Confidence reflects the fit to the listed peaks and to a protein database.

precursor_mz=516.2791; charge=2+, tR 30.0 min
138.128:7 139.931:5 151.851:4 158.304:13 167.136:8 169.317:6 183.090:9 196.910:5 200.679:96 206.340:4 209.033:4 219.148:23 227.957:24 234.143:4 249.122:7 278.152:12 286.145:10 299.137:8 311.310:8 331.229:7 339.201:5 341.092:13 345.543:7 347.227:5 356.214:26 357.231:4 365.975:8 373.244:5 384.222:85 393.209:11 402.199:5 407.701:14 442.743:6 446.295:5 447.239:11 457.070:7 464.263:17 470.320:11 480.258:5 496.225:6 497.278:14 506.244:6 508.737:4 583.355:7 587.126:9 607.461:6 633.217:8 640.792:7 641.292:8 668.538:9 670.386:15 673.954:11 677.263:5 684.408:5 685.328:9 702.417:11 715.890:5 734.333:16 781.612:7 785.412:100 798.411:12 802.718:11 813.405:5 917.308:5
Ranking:
  FVDSHVISK - very strong, 99%
Modifications: none
Formula: C47H74N12O14
Monoisotopic mass: 1030.5447 Da
Explained intensity: 24%
Cleavages seen: 7 of 8
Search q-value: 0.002
Cleavage: one end was not made by the enzyme
Residues the ladder does not order: S8-K9
Fragment assignments: 234.143 y2 | 347.227 y3 | 446.295 y4 | 583.355 y5 | 670.386 y6 | 785.412 y7 | 393.209 y7++ | 442.743 y8++ | 685.328 b6 | 798.411 b7 | 219.148 a2

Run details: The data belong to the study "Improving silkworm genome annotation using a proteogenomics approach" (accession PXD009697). Derived from Bombyx mori. Enzyme used for proteolysis: trypsin. Source instrument: LTQ Orbitrap.